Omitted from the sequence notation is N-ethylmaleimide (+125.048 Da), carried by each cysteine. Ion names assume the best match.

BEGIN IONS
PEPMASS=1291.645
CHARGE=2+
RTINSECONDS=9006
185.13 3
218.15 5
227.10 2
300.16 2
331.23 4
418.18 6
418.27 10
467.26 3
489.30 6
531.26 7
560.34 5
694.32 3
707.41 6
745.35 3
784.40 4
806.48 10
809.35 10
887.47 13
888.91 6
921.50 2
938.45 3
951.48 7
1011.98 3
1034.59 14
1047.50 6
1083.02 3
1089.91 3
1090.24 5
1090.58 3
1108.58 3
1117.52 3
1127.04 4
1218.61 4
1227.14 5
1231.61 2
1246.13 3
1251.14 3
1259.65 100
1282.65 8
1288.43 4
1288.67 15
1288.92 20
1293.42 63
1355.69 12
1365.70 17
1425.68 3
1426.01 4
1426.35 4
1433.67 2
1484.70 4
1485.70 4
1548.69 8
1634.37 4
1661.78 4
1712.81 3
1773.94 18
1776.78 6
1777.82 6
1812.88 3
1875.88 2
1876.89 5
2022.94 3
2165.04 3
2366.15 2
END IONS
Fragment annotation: 218.15 = y2, 331.23 = y3, 418.18 = b5, 418.27 = y4, 467.26 = b6-CH4SO, 489.30 = y5, 531.26 = b6, 560.34 = y6, 694.32 = b7, 707.41 = y7, 745.35 = b8-CH4SO, 806.48 = y8, 809.35 = b8, 887.47 = y16^2, 888.91 = b16^2, 921.50 = y9, 938.45 = b17^2, 1011.98 = b18^2, 1034.59 = y10, 1047.50 = b19^2, 1083.02 = b20^2, 1117.52 = b21-H2O^2, 1259.65 = prec-CH4SO^2, 1282.65 = prec-H2O^2, 1433.67 = b13, 1484.70 = b14-CH4SO, 1485.70 = b14-CH4SO iso1, 1548.69 = b14, 1661.78 = b15, 1712.81 = b16-CH4SO, 1773.94 = y16, 1875.88 = b17, 1876.89 = b17 iso1, 2022.94 = b18, 2165.04 = b20
Hits:
* AGM[Oxidation]AAIYDPERELDLDVFAASLAK (confidence 0.99)
Modified residues: oxidation on M3
Molecular formula: C114H180N28O38S
Monoisotopic mass: 2581.2734 Da
Cleavages seen: 14 of 23
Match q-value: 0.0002
From protein: long-chain-fatty-acid--CoA ligase (Fatp1, E1JHE4)
Protein's organism: Drosophila melanogaster
Measured neutral mass: 2581.275 Da

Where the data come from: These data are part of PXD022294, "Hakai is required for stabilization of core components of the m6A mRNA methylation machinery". The sample was sourced from Drosophila melanogaster. Sample details: strain: S2R+; material: cells; silac mix: Hakai knockdown (heavy) vs lacZ control knockdown (light), forward. Proteins were subjected to digestion with trypsin. Tandem mass spectra were obtained on Q Exactive Plus by means of HCD fragmentation.